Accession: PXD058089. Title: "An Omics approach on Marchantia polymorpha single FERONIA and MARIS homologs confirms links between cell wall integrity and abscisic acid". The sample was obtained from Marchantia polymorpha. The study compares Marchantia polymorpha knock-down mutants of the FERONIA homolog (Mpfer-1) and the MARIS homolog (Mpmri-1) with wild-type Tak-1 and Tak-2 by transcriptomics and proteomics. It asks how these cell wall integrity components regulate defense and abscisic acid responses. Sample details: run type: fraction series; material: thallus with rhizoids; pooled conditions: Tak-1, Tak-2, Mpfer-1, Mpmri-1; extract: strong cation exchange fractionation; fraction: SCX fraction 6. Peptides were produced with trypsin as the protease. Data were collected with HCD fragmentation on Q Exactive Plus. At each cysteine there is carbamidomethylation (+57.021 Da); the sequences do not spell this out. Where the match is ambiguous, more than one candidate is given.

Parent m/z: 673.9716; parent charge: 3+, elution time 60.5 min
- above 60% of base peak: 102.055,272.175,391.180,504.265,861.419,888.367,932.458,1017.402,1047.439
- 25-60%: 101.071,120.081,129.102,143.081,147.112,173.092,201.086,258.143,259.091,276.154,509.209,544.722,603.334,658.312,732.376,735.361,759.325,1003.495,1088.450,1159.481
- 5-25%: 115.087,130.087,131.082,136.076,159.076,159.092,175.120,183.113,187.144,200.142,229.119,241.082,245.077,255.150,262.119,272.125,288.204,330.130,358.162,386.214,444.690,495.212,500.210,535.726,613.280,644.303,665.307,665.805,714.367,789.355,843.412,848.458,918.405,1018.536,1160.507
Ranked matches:
* ASAREEDEEAAEEVIDEK	99%
PTMs: none
Chemical formula: C81H130N22O38
Precursor mass error: +0.7 ppm
Bonds covered: 14 of 17
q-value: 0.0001
From protein: Ubiquinone biosynthesis protein (AXG93_4003s1160, A0A176WBJ1)
Location: 154-171
Species: Marchantia polymorpha
Measured neutral mass: 2018.893 Da
Order not fixed by the main ion series: A1-S2, A3-R4
Identified fragments:
102.055 → imm(E)
115.087 → internal AA-CO
129.102 → y1-H2O
130.087 → y1-NH3
131.082 → a2
143.081 → internal AA
147.112 → y1
159.076 → b2
173.092 → internal EA-CO
201.086 → internal EA
229.119 → internal EV
241.082 → internal EE-H2O
245.077 → internal ED
258.143 → y2-H2O
259.091 → internal EE
272.125 → internal EAA
276.154 → y2
330.130 → internal EEA
358.162 → internal EEV
386.214 → b4
391.180 → y3
444.690 → b8++
500.210 → b9-H2O++
504.265 → y4
509.209 → b9++
535.726 → b10-H2O++
544.722 → b10++
603.334 → y5
644.303 → b6
714.367 → y6-H2O
732.376 → y6
759.325 → b7
843.412 → y7-H2O
861.419 → y7
888.367 → b8
932.458 → y8
1003.495 → y9
1017.402 → b9
1088.450 → b10
1159.481 → b11